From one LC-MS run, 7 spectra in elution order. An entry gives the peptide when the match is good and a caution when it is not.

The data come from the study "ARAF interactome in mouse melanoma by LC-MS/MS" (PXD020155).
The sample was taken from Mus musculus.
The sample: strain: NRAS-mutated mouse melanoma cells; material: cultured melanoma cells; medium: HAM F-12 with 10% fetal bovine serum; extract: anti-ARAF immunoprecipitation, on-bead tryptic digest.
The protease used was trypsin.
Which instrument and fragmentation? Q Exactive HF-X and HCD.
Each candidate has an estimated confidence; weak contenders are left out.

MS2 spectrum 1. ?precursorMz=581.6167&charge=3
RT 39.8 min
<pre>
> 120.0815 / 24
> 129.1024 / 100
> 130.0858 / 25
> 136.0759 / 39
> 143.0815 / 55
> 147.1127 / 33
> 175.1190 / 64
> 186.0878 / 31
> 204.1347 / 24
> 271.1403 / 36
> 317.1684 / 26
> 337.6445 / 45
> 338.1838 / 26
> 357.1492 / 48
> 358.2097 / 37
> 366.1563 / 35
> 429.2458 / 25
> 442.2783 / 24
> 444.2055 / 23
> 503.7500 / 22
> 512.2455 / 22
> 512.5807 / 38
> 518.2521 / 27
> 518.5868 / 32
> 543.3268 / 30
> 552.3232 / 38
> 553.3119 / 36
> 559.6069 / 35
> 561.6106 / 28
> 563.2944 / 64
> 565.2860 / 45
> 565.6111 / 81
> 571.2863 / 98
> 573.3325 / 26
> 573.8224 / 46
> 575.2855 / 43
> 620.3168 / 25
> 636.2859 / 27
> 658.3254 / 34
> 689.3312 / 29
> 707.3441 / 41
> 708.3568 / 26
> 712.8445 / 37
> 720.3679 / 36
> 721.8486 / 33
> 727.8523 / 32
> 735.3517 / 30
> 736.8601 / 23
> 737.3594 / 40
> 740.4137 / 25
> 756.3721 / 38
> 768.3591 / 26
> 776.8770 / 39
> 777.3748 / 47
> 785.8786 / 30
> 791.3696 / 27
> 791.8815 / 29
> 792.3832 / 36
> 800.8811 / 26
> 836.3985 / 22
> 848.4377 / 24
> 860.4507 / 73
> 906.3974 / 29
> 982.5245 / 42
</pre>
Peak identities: y1 at 175.1190, y2 at 338.1838, y4 at 563.2944, y6 at 737.3594, y12++ at 736.8601, y13++ at 800.8811, y14++ at 836.3985, b2 at 143.0815, b3 at 271.1403, b7 at 740.4137, b9++ at 503.7500, y10-NH3++ at 636.2859, y12-H2O++ at 727.8523, y13-H2O++ at 791.8815, y13-NH3++ at 792.3832, immonium Y at 136.0759
Assignment: AAQLAREIESSPQYR and an aluminium ion in place of three protons (+23.958 Da), position not fixed by the fragments
Conf.: 90%

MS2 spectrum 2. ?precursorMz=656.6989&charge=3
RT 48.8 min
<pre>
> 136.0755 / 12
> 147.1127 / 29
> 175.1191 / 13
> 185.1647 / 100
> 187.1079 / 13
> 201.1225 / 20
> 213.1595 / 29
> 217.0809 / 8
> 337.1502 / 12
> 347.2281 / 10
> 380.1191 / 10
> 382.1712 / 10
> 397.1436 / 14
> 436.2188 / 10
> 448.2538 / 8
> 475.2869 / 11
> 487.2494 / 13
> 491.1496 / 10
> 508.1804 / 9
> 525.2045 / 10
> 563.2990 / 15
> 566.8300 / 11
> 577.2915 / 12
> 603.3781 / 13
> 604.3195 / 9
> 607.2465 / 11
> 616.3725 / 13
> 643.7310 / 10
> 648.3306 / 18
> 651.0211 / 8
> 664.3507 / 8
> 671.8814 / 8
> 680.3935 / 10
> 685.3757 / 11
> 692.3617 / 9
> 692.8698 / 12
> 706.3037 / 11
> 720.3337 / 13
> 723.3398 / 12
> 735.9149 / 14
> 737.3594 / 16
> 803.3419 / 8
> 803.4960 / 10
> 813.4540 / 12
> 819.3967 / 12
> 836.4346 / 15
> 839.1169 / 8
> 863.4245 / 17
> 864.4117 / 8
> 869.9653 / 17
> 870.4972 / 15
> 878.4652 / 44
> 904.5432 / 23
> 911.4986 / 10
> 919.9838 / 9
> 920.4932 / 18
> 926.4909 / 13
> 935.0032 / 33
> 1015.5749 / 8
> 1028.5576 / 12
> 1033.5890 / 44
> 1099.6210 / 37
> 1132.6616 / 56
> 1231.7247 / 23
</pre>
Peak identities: y1 at 147.1127, y3 at 347.2281, y4 at 475.2869, y5 at 603.3781, y7 at 803.4960, y8 at 904.5432, y9 at 1033.5890, y10 at 1132.6616, y10++ at 566.8300, y11 at 1231.7247, y11++ at 616.3725, y12++ at 671.8814, y13++ at 735.9149, y16++ at 878.4652, y17++ at 935.0032, b2 at 213.1595, b7 at 737.3594, b8 at 836.4346, b17++ at 911.4986, y9-H2O at 1015.5749, y17-NH3++ at 926.4909, b7-NH3 at 720.3337, b8-NH3 at 819.3967, a2 at 185.1647, parent-NH3+++ at 651.0211, internal SL at 201.1225
Assignment: VLNGNQQ[Ammonia-loss]VVETSLKQTVK
Conf.: 25%
Not ruled out: VLNGNQ[Ammonia-loss]QVVETSLKQTVK - 20%; VLN[Ammonia-loss]GNQQVVETSLKQTVK - 10%; VLNGN[Ammonia-loss]QQVVETSLKQTVK - 10%

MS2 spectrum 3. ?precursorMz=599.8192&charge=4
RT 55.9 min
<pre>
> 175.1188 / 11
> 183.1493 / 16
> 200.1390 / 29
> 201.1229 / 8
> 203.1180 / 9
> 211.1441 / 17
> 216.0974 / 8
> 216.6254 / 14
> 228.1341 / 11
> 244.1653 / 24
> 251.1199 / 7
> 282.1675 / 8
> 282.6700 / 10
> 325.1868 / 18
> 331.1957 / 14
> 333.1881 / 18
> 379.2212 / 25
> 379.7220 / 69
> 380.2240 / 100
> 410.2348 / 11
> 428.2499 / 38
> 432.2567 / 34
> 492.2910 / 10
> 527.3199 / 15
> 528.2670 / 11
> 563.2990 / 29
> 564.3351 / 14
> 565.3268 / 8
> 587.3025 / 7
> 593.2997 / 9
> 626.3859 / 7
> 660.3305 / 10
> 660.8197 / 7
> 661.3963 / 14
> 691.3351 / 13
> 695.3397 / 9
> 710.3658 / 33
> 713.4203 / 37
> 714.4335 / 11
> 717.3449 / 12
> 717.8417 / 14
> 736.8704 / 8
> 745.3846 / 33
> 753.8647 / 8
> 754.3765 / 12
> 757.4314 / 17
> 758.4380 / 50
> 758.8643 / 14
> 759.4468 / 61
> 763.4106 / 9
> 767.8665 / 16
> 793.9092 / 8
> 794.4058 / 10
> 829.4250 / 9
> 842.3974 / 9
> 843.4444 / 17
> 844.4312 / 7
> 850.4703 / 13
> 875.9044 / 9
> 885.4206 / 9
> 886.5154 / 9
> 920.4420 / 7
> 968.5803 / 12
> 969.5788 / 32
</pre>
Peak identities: y1 at 175.1188, y3 at 333.1881, y4 at 432.2567, y5 at 563.2990, y6 at 710.3658, b2 at 216.0974, b13++ at 745.3846, b14++ at 793.9092, b15++ at 843.4444, y15-NH3++ at 829.4250, b13-NH3++ at 736.8704, b14++ M+1 at 794.4058
Assignment: TNTYIKTPVRGEEPVFMVTGR via the M+1 peak
Conf.: 90%
Chemical formula: C106H171N29O32S
Share of listed intensity explained: 19%

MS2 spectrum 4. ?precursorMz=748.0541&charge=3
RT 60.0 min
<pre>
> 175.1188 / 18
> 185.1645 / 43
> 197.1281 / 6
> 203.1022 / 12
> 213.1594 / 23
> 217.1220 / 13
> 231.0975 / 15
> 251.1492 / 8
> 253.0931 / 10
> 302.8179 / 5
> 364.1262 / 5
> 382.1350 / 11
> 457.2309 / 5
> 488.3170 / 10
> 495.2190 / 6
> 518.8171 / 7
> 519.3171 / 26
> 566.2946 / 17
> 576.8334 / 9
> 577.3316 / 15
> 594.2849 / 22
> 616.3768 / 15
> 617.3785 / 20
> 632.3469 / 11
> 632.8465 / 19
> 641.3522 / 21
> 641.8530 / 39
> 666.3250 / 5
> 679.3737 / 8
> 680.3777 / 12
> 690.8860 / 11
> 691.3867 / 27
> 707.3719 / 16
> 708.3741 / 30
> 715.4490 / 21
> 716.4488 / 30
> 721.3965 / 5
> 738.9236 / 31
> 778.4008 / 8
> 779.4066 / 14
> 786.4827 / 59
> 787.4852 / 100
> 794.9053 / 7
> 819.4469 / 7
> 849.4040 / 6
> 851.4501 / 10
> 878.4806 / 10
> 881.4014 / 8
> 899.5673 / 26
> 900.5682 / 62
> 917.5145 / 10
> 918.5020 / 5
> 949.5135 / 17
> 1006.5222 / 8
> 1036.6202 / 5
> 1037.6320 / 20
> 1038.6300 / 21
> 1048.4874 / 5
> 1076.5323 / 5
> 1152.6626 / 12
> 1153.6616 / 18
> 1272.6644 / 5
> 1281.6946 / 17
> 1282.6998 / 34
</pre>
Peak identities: y14++ at 721.3965, y15++ at 794.9053, y16++ at 851.4501, y18++ at 949.5135, y19++ at 1006.5222, b2 at 231.0975, y16-CH4SO++ at 819.4469, y18-CH4SO++ at 917.5145, a2 at 203.1022
Assignment: TENPVIM[Oxidation]GLSSQN[Deamidated]GQLRGPVK
Conf.: 45%

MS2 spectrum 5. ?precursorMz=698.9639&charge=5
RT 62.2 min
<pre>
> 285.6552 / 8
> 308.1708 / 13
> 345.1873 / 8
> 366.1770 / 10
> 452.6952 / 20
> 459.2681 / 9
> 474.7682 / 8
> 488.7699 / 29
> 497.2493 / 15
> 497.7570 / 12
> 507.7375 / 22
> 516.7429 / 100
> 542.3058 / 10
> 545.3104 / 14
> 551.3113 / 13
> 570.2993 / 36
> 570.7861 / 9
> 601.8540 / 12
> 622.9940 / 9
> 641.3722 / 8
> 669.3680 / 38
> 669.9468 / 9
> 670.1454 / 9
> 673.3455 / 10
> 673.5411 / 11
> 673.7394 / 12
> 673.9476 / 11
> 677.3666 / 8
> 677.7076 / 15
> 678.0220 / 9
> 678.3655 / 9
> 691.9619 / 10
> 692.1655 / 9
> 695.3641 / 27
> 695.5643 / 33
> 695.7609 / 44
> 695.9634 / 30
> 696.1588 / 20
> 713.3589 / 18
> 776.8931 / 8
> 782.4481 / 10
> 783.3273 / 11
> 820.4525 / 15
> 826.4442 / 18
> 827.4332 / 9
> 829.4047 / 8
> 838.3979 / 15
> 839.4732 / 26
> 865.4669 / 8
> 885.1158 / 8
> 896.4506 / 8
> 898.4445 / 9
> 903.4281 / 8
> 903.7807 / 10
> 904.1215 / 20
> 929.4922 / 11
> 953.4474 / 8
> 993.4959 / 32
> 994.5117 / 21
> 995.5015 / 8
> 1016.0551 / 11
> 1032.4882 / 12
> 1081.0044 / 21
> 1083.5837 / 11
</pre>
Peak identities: y9 at 1032.4882, y9++ at 516.7429, y16++ at 838.3979, y18++ at 953.4474, y21++ at 1081.0044, y26+++ at 903.7807, b3 at 345.1873, b5 at 570.2993, b5++ at 285.6552, b6 at 669.3680, b7 at 782.4481, b8 at 839.4732, b9++ at 488.7699, b10++ at 545.3104, b11++ at 601.8540, b20++ at 1016.0551, b20+++ at 677.7076, b24+++ at 820.4525, y9-H2O++ at 507.7375, y16-H2O++ at 829.4047, a5 at 542.3058, a6 at 641.3722, parent-H2O^5 at 695.3641, parent-NH3^5 at 695.5643, internal LGH at 308.1708, parent-NH3^5 M+1 at 695.7609, parent-NH3^5 M+2 at 695.9634, parent-NH3^5 M+3 at 696.1588, y26+++ M+1 at 904.1215
Assignment: RTSPQVLGHILKPGTTESGALSLDPSHIGDLQK with a calcium ion in place of two protons (+37.947 Da) (unlocalised)
Conf.: 40%

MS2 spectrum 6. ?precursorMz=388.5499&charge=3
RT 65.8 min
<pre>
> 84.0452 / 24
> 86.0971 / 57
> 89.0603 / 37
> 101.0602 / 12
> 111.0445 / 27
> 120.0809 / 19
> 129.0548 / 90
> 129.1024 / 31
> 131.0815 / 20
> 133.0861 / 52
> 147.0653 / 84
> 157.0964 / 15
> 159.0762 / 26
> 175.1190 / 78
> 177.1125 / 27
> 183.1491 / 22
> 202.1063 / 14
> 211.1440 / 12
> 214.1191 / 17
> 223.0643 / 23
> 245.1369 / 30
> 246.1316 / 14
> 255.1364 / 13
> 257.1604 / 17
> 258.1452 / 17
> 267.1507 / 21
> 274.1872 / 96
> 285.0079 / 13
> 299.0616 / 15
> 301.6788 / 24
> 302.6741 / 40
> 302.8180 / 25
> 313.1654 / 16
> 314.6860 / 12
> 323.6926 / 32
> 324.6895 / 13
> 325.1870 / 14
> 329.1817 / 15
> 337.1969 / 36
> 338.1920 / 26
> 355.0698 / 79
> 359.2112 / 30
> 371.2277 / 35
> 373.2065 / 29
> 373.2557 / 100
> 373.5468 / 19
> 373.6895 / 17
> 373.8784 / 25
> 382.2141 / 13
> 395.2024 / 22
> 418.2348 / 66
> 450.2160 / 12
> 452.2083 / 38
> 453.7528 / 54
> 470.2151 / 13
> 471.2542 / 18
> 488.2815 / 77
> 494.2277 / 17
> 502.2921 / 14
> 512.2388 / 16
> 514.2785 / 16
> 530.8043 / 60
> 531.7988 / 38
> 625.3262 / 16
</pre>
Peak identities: y1 at 175.1190, y2 at 274.1872, y3 at 373.2557, y4 at 512.2388, y5 at 625.3262, y5++ at 313.1654, y7++ at 418.2348, y8++ at 453.7528, y10++ at 531.7988, b2 at 159.0762, b3 at 258.1452, b4 at 329.1817, y2-NH3 at 257.1604, y4-H2O at 494.2277, a2 at 131.0815, internal GVAP at 325.1870, immonium L/I at 86.0971
Assignment: TGVAPIIDVVR with an aluminium ion in place of three protons (+23.958 Da) (unlocalised)
Conf.: 90%

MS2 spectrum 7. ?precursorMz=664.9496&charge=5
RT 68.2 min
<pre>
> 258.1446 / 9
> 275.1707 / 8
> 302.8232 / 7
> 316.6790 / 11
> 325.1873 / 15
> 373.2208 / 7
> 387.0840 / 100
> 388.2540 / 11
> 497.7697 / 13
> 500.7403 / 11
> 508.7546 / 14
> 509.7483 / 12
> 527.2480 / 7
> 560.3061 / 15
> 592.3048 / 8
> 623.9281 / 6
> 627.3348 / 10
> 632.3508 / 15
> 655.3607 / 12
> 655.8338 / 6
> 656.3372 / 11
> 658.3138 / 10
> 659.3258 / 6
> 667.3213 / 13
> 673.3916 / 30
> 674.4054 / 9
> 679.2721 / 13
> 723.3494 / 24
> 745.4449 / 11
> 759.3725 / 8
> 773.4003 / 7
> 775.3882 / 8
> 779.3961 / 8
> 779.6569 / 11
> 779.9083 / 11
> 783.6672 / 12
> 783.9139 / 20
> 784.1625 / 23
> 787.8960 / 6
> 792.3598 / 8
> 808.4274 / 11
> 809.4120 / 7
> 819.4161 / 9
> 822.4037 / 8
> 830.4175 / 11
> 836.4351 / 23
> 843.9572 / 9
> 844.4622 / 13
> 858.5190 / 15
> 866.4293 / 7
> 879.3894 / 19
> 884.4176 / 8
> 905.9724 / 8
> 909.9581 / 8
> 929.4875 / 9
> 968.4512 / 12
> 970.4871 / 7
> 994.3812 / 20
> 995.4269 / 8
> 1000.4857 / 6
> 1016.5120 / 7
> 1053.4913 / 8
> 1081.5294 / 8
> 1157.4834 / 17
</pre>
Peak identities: y2 at 275.1707, y3 at 388.2540, y5 at 560.3061, y6 at 673.3916, y9++ at 497.7697, y12++ at 667.3213, y14++ at 759.3725, y15++ at 787.8960, y30^5 at 627.3348, y12-H2O++ at 658.3138, y16-H2O++ at 822.4037, b19-NH3++ at 929.4875, a3 at 258.1446
Assignment: TSPQVLGHILKPGTTESGALSLDPSHIGDLQK, carrying an aluminium ion in place of three protons (+23.958 Da) at an undetermined site
Conf.: 40%